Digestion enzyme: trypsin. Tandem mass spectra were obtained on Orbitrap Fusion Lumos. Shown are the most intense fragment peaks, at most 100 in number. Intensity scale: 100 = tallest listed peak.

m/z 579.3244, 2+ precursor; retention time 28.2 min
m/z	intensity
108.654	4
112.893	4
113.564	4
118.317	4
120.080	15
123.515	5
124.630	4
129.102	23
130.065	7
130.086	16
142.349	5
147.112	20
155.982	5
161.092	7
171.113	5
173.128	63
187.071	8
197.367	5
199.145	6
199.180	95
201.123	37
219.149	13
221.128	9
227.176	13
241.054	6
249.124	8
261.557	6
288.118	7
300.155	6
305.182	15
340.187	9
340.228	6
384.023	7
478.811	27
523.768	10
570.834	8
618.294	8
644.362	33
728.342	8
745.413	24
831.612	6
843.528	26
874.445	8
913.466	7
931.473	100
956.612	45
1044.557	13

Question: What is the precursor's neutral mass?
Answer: By the relation M = (m/z − 1.00728) × 2, M is 1156.634 Da.

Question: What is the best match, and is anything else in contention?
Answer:
1. LIGETPEITGK - near certain

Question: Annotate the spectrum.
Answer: 147.112 y(1), 305.182 y(3), 644.362 y(6), 745.413 y(7), 874.445 y(8), 931.473 y(9), 1044.557 y(10), 227.176 b(2), 129.102 y(1)-H2O, 130.086 y(1)-NH3, 913.466 y(9)-H2O, 199.180 a(2), 171.113 int IG, 187.071 int GE, 288.118 int GET, 300.155 int IGE, 340.187 int PEI

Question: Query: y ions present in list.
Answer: y1, y3, y6, y7, y8, y9 and y10.

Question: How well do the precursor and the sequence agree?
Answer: The calculated m/z is 579.3243, so the error is +0.3 ppm.